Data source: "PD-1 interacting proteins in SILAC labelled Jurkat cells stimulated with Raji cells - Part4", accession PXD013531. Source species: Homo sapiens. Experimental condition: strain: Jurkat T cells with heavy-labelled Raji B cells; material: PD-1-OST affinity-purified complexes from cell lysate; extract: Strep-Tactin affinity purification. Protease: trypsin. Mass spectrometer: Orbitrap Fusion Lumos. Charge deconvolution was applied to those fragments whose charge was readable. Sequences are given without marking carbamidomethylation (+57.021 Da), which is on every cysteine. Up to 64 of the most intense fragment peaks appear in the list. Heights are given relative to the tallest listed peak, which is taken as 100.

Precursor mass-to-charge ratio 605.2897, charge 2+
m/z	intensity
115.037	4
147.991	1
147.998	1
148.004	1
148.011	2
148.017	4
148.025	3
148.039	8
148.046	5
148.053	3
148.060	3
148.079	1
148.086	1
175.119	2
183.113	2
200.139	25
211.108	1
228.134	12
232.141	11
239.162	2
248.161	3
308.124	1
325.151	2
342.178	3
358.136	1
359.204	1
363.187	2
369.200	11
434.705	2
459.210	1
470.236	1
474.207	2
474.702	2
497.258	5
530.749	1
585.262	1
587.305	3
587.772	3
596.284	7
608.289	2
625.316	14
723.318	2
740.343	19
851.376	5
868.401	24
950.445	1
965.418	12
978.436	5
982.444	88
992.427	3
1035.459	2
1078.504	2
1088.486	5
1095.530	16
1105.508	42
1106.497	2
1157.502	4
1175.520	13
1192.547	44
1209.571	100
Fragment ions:
mz,ion
175.12,y1
232.14,y2
369.20,y3
497.26,y4
625.32,y5
740.34,y6
868.40,y7
434.71,y7++
982.44,y8
1095.53,y9
228.13,b2
342.18,b3
470.24,b4
585.26,b5
978.44,b8
1035.46,b9
608.29,y5-NH3
723.32,y6-NH3
851.38,y7-NH3
965.42,y8-NH3
1078.50,y9-NH3
211.11,b2-NH3
325.15,b3-NH3
200.14,a2
950.45,a8
596.28,parent-H2O++
1209.57,parent
358.14,int. NQD
Likeliest peptide: NLNQDQQHGR - 99%
Modifications: none
Molecular formula: C47H76N20O18
Calculated monoisotopic mass: 1208.5646 Da
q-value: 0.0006
Protein match: Semenogelin-1 (SEMG1, P04279)
Protein positions: 272-281
Measured neutral mass: 1208.565 Da
Order not fixed by the main ion series: none